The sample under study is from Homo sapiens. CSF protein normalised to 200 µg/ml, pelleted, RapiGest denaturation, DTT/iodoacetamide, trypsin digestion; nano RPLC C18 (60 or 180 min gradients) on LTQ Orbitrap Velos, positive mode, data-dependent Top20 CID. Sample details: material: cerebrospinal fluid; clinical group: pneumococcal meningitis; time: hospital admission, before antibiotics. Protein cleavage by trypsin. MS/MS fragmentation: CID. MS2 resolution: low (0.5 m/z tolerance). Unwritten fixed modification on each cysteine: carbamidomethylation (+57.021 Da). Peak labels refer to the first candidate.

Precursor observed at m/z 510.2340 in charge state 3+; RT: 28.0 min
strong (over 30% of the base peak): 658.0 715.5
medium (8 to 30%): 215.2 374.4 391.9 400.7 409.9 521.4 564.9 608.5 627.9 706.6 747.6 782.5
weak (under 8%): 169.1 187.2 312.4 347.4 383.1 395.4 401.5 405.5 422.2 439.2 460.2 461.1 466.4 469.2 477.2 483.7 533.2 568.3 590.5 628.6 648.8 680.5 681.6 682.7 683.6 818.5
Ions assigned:
| m/z | ion |
|---|---|
| 521.4 | y4 |
| 747.6 | y6 |
| 374.4 | y6 2+ |
| 564.9 | y9 2+ |
| 608.5 | y10 2+ |
| 658.0 | y11 2+ |
| 715.5 | y12 2+ |
| 215.2 | b2 |
| 782.5 | b7 |
| 391.9 | b7 2+ |
| 706.6 | y12-H2O 2+ |
| 187.2 | a2 |
Best candidate: VDVSHEDPEVQFK
Reliability: 0.99
Mods: none
Theoretical neutral mass: 1527.7205 Da
Error: -26.4 ppm
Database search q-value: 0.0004
Protein match: Immunoglobulin heavy constant gamma 3 (IGHG3, P01860)
Position in protein: 194-206
Protein's organism: Homo sapiens
Precursor neutral mass: 1527.680 Da